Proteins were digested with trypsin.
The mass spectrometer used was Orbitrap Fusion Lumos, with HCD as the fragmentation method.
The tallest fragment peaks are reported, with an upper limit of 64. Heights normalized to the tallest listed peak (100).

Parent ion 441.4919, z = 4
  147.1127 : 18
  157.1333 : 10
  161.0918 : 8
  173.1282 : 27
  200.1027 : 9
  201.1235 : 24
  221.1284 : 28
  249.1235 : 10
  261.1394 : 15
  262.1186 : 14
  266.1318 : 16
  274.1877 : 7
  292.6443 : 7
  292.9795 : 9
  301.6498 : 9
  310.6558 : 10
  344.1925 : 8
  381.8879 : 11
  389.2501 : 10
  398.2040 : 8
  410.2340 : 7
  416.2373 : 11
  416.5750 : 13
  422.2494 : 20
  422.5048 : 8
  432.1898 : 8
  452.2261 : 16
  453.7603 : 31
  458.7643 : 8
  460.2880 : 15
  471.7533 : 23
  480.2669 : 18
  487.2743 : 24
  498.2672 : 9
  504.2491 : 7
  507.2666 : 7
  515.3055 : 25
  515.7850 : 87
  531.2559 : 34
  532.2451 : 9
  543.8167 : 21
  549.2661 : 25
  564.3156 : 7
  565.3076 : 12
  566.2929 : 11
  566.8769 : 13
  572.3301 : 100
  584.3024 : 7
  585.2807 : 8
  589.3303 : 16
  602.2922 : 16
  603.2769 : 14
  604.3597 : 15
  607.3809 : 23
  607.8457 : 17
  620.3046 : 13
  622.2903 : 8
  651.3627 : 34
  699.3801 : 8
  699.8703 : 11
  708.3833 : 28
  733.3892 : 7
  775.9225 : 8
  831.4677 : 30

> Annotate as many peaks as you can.
147.11 [y1 +K], 389.25 [y2 +K[GG]], 460.29 [y3 +A], 589.33 [y4 +E], 831.47 [y5 +K[GG]], 416.24 [y5(2+)], 480.27 [y6(2+) +Q], 515.79 [y7(2+) +A], 344.19 [y7(3+)], 572.33 [y8(2+) +L], 381.89 [y8(3+)], 607.85 [y9(2+) +A], 651.36 [y10(2+) +S], 708.38 [y11(2+) +N], 201.12 [b2 +VT], 549.27 [b5 +FNS], 620.30 [b6 +A], 733.39 [b7 +L], 471.75 [y6-17(2+)], 507.27 [y7-17(2+)], 699.38 [y11-18(2+)], 699.87 [y11-17(2+)], 531.26 [b5-18], 532.25 [b5-17], 602.29 [b6-18], 603.28 [b6-17], 173.13 [a2], 200.10 [internal-AQ], 221.13 [internal-TF-28], 249.12 [internal-TF], 262.12 [internal-FN]

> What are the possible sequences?
VTFNSALAQK[GG]EAK[GG]K (prob. 90%)

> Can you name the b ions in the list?
b2, b5, b6 and b7.

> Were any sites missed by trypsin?
Count: 0.

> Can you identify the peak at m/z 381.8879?
The peak at m/z 381.8879 is y8(3+): the last 8 residues (LAQKEAKK), charge 3+.